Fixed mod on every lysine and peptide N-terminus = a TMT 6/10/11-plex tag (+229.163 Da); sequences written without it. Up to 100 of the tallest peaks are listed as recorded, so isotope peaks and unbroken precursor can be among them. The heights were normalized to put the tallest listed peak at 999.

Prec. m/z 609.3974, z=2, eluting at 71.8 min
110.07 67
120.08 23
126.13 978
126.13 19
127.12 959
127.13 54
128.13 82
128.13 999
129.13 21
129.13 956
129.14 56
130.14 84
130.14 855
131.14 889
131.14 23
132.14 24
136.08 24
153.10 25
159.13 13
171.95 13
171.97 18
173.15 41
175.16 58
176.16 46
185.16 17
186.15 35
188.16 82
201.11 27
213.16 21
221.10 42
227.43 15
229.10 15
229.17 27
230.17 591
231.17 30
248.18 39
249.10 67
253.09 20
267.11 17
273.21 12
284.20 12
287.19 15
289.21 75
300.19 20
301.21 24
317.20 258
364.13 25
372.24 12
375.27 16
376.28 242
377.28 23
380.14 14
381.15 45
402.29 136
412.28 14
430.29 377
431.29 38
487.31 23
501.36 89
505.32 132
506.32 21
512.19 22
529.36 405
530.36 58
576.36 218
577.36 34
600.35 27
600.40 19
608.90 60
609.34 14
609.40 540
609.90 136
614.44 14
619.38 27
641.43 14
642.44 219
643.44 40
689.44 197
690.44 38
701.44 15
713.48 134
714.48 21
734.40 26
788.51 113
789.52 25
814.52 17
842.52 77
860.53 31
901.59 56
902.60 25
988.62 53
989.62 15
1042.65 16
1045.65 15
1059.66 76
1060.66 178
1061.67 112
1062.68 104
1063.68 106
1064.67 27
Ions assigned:
128.13 reporter
126.13 reporter
127.12 reporter
129.13 reporter
131.14 reporter
130.14 reporter
230.17 whole tag
609.40 prec++
529.36 b3
430.29 b2
317.20 b1
376.28 y1
642.44 b4
576.36 y3
689.44 y4
402.29 a2
609.90 prec++ M+1
713.48 b5
505.32 y2
788.51 y5
501.36 a3
130.14 reporter
128.13 reporter
842.52 b6
289.21 a1
530.36 b3 M+1
901.59 y6
129.14 reporter
127.13 reporter
643.44 b4 M+1
690.44 y4 M+1
431.29 b2 M+1
577.36 y3 M+1
231.17 whole tag M+1
789.52 y5 M+1
132.14 reporter M+1
377.28 y1 M+1
131.14 reporter
487.31 y2-H2O
129.13 reporter
714.48 b5 M+1
213.16 internal LV
506.32 y2 M+1
126.13 reporter
185.16 internal LV-CO
814.52 a6
412.28 b2-H2O
614.44 a4
284.20 internal VLA
Assignment: SLVLAEK
Match confidence: firm
Alternative assignments: nothing close
PTMs: only the fixed ones; Molecular formula: C50[13C]8H102N10[15N]2O15; Calculated monoisotopic mass: 1216.7797 Da; Bonds covered: 6 of 6; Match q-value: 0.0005; Protein match: Midasin (MDN1, Q9NU22); Location: 1490-1496; Organism: Homo sapiens; Order taken from the database: none

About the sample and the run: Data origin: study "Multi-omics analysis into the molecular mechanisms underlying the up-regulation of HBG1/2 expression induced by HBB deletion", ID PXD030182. Taxonomy: Homo sapiens. Sample details: strain: HUDEP2; material: cells; mixed conditions: wild type and HBB knockout. Proteins were proteolysed with trypsin. Precursors were fragmented using HCD; instrument: LTQ Orbitrap.